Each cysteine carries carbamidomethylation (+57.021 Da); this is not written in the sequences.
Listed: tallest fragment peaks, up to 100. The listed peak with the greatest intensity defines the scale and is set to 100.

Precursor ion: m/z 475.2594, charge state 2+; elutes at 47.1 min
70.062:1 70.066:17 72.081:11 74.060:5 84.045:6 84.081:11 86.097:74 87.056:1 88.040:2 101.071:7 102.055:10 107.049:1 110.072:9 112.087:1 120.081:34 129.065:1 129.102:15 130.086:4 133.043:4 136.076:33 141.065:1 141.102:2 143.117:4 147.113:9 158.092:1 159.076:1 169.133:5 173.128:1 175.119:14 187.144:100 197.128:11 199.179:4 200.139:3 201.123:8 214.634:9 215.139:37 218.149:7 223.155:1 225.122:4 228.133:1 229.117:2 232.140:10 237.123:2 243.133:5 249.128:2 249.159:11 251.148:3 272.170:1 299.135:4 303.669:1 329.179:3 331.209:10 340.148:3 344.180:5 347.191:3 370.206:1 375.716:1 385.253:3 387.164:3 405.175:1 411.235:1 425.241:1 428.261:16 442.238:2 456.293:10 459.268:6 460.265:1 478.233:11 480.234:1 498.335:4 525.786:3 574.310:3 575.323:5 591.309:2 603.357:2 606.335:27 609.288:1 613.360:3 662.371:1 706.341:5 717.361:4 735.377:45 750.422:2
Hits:
  TLEFQVGR: 99%
Modifications: none; Chemical formula: C42H68N12O13; Theoretical neutral mass: 948.5029 Da; Matched intensity: 62%; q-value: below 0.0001; Protein: Phenylalanine--tRNA ligase beta subunit (A0A7M6UUY0); Protein positions: 442-449; Protein's organism: Nasonia vitripennis; Precursor neutral mass: 948.504 Da
What each peak is:
72.081,imm V
74.060,a(1)
84.045,imm E-18
86.097,imm L/I
101.071,imm Q
102.055,imm E
112.087,imm R-17
120.081,imm F
158.092,y(1)-17
175.119,y(1)
187.144,a(2)
197.128,b(2)-18
200.139,internal QV-28
215.139,b(2)
225.122,internal LE-18
228.133,internal QV
232.140,y(2)
243.133,internal LE
303.669,y(5)^2
331.209,y(3)
344.180,b(3)
387.164,internal EFQ-18
405.175,internal EFQ
442.238,y(4)-17
459.268,y(4)
606.335,y(5)
717.361,y(6)-18
735.377,y(6)

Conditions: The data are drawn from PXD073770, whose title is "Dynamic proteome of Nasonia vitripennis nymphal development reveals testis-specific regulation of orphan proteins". The sample originates from Nasonia vitripennis. The digesting enzyme was trypsin. Acquired on Q Exactive HF.